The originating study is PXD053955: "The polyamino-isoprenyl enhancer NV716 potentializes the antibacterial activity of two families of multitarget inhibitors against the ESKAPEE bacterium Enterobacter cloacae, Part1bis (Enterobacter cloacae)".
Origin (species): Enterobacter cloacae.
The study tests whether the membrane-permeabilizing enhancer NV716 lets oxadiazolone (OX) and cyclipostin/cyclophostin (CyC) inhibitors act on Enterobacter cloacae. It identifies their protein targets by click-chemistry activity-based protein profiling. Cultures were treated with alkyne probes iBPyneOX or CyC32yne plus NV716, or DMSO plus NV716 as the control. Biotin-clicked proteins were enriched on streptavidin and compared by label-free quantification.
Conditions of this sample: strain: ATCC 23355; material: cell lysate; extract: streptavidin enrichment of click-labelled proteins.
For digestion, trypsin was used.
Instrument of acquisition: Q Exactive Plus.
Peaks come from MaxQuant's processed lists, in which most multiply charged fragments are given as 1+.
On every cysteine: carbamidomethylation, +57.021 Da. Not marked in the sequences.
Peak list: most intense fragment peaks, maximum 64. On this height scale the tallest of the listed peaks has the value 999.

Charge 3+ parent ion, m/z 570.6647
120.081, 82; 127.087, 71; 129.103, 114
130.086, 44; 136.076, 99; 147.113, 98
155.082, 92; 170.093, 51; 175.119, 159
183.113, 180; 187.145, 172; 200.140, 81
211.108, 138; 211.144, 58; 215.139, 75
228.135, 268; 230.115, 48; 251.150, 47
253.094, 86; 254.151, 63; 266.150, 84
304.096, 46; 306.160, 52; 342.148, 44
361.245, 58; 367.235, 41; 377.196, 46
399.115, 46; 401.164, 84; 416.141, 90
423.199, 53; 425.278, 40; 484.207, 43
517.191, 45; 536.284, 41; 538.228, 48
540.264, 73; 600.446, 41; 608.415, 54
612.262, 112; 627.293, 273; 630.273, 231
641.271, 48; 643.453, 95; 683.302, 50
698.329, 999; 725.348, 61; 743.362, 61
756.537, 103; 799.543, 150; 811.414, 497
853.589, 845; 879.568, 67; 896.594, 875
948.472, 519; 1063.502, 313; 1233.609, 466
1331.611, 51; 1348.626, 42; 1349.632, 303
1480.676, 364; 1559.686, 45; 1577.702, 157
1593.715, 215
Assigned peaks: 147.113 y1 +K; 643.453 y5; 799.543 y7 +GV; 896.594 y8 +P; 215.139 b2 +IT; 630.273 b6; 743.362 b7 +L; 129.103 y1-H2O; 130.086 y1-NH3; 879.568 y8-NH3; 612.262 b6-H2O; 725.348 b7-H2O; 187.145 a2; 254.151 internal-PGV; 367.235 internal-PGVL; 401.164 internal-GDDL; 416.141 internal-QGDD
First choice: ITQGDDLAPGVLK[Carbamyl]IVK - 40%
Precursor neutral mass: 1708.972 Da